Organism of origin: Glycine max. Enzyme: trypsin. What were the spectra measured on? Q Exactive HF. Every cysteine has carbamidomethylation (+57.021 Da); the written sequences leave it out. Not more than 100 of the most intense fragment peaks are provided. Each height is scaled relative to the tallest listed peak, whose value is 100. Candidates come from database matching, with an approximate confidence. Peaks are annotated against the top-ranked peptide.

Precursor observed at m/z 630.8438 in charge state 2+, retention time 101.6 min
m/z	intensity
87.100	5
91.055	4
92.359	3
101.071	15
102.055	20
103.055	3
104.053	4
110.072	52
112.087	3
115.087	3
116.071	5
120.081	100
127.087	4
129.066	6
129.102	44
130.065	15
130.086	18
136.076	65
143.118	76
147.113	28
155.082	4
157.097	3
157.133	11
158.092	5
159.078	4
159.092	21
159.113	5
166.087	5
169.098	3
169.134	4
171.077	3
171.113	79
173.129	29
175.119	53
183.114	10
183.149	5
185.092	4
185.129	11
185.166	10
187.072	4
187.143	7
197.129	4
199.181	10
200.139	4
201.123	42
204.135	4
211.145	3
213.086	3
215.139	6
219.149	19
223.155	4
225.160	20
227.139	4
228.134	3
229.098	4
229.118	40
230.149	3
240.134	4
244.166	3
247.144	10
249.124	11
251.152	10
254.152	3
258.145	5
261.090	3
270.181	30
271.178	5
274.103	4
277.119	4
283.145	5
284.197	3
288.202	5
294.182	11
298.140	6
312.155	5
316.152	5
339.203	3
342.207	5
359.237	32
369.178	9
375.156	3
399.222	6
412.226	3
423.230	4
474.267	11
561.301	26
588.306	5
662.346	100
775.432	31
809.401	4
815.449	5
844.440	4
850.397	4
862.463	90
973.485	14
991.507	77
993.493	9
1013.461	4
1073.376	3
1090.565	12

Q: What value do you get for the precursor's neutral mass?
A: 1259.673 Da, the result of (m/z minus 1.00728) times 2.

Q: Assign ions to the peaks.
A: 175.119 y1+, 288.202 y2+, 359.237 y3+, 474.267 y4+, 561.301 y5+, 662.346 y6+, 775.432 y7+, 862.463 y8+, 991.507 y9+, 1090.565 y10+, 171.113 b2+, 270.181 b3+, 399.222 b4+, 973.485 b10+, 158.092 y1-NH3+, 271.178 y2-NH3+, 143.118 a2+, 157.133 internal AL-CO, 159.078 internal DA-CO, 173.129 internal SI-CO, 183.114 internal SI-H2O, 185.129 internal AL, 187.072 internal DA, 187.143 internal IT-CO, 197.129 internal IT-H2O, 201.123 internal SI, 215.139 internal IT, 229.118 internal VE, 274.103 internal SDA, 298.140 internal VES-H2O, 316.152 internal VES, 102.055 imm. E, 112.087 imm. R-NH3

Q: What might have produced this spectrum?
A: GLVESITSDALR
Probability: 0.99

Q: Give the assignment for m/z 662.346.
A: Identity of m/z 662.346: y6+ - the last 6 residues (TSDALR), charge 1+.

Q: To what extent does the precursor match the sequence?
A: The error is +0.7 ppm relative to the theoretical m/z of 630.8433.

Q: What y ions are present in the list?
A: y1, y2, y3, y4, y5, y6, y7, y8, y9 and y10.